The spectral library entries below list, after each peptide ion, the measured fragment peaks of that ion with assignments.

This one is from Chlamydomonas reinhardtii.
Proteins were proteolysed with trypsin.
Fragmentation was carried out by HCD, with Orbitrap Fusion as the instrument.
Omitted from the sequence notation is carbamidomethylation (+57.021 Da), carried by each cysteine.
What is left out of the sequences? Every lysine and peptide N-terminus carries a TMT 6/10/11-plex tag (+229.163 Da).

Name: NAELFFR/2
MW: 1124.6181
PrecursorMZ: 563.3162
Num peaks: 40
120.081 500 immonium F
158.093 118 y1-NH3
173.474 75
175.119 525 y1
190.098 81
230.171 252 cleaved tag
267.149 48
268.167 48
305.161 246 y2-NH3
316.219 53 a1
322.187 56 y2
344.214 156 b1
376.276 51
415.251 122 b2
431.237 48
452.230 98 y3-NH3
502.273 103
516.298 85 a3
544.294 674 b3
554.311 73 p-H2O 2+
554.807 198 p-NH3 2+
558.348 63
582.341 285 y4
629.387 77 a4
646.412 62
657.379 839 b4
711.384 70 y5
740.453 61
745.479 48
758.461 92
776.452 114 a5
782.421 172 y6
804.448 656 b5
831.433 64
896.464 162
923.529 52
951.511 159 b6
953.490 124
968.500 616
970.513 999
Probability: 99%

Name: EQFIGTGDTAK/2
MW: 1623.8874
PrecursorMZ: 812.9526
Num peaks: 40
169.133 97
173.476 318
197.128 135
214.119 285
230.171 862 cleaved tag
248.181 121
296.197 233
327.204 240
331.218 153 a1
359.214 409 b1
376.277 470 y1
447.316 143 y2
487.276 630 b2
548.362 732 y3
606.348 264 a3
634.341 728 b3
719.425 158
720.413 259 y5
747.426 569 b4
780.432 144
780.884 577
790.935 234
803.950 505 p-H2O 2+
804.449 619 b5
804.938 133
821.468 232
878.481 999 y7
905.490 192 b6
991.564 533 y8
1077.544 673 b8
1138.628 282 y9
1178.605 150
1249.657 291 y10-NH3
1266.693 225 y10
1267.658 253
1395.720 198
1452.758 117
1467.771 762
1469.785 453
1470.775 970
Probability: 99%

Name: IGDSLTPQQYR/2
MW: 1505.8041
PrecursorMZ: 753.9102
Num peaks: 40
136.075 112 immonium Y
173.466 237
173.485 112
175.119 376 y1
177.102 228
226.118 186 PQ internal
230.171 999 cleaved tag
248.139 156
248.182 243
315.258 303 a1
343.254 317 b1
354.177 197 PQQ internal
376.277 304
486.301 153
515.304 787 b3
530.834 124
536.341 639
602.339 239 b4
674.329 248 y5-NH3
691.340 270 y5
709.354 119
715.419 372 b5
731.896 312
744.915 299 p-H2O 2+
792.393 117 y6
798.454 137 b6-H2O
816.471 744 b6
817.461 141
905.483 133 y7
992.514 991 y8
1038.587 180
1041.585 188 b8
1107.540 128 y9
1164.570 713 y10
1277.639 317
1332.669 149
1334.666 181
1349.680 688
1351.700 675
1352.697 897
Probability: 99%